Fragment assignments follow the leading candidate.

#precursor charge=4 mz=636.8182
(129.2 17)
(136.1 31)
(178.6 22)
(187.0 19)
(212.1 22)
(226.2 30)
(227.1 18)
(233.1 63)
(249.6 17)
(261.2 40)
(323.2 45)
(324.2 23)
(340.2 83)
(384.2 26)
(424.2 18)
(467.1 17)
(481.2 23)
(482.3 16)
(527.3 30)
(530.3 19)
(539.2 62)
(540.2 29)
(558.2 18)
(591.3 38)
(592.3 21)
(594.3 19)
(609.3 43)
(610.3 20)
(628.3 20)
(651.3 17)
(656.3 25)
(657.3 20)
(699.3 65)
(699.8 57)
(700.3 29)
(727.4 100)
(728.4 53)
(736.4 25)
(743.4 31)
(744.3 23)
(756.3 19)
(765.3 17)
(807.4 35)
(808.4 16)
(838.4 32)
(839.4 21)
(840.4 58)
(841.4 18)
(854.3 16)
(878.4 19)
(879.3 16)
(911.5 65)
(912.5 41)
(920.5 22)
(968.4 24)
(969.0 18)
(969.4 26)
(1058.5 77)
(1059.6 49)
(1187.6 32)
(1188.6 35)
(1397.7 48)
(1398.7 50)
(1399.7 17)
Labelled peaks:
* 527.3 = y_4
* 656.3 = y_5
* 727.4 = y_6
* 840.4 = y_7
* 911.5 = y_8
* 1058.5 = y_9
* 1187.6 = y_10
* 594.3 = y_10²⁺
* 651.3 = y_11²⁺
* 1397.7 = y_12
* 699.3 = y_12²⁺
* 838.4 = y_14²⁺
* 968.4 = y_16²⁺
* 384.2 = b_4
* 481.2 = b_5
* 609.3 = b_6
* 136.1 = Y immonium
* 610.3 = b_6 iso1
* 728.4 = y_6 iso1
* 912.5 = y_8 iso1
* 1059.6 = y_9 iso1
* 1398.7 = y_12 iso1
Suggested sequence: QGTPPQPYYDPLEFAIAESHKR
Assignment confidence: 0.99
Calculated monoisotopic mass: 2543.2445 Da | Precursor error: -0.3 ppm | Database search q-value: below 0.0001 | From protein: Glycosyl hydrolase-like 10 domain-containing protein (Tery_2822, Q110S6)

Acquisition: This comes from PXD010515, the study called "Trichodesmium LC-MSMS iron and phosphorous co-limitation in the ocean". The sample was taken from Trichodesmium erythraeum IMS101. The sample: strain: IMS101. Digest: trypsin. Measurements were performed with Orbitrap Fusion as the instrument. MS2 resolution: low (0.5 m/z tolerance).